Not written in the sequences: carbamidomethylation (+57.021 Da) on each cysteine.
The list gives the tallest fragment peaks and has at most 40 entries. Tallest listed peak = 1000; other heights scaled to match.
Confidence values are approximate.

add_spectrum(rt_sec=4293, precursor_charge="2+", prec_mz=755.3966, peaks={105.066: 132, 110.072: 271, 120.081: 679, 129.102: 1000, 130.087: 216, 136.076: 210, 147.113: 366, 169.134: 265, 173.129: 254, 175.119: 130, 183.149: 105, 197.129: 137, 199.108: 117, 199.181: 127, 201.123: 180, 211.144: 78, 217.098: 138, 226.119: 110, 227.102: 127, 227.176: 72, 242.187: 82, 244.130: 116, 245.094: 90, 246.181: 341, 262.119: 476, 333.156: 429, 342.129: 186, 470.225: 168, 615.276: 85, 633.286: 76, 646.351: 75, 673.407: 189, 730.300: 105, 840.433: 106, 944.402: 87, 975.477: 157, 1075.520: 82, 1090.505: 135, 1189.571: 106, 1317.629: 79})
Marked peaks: {"Imm-H": 110.072, "a2": 173.129, "y1": 175.119, "b2": 201.123, "y6": 646.351, "y8": 840.433}
Candidate: SLLDLQGHLEAASR
How sure: very likely
Modified residues: none
Formula: C64H108N20O22
Intensity explained: 13%
Source protein: RAB11 family interacting protein 5 (RAB11FIP5, A0ABI7XL84)
Protein positions: 320-333

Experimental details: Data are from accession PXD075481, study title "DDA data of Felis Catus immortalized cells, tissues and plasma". In terms of species, the sample is from Felis catus. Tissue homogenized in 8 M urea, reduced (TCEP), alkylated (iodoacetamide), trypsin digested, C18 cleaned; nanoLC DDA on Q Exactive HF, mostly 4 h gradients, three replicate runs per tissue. Experimental condition: material: brain tissue; health: healthy. The protease used was trypsin. Fragmentation by HCD; spectra measured on Q Exactive HF.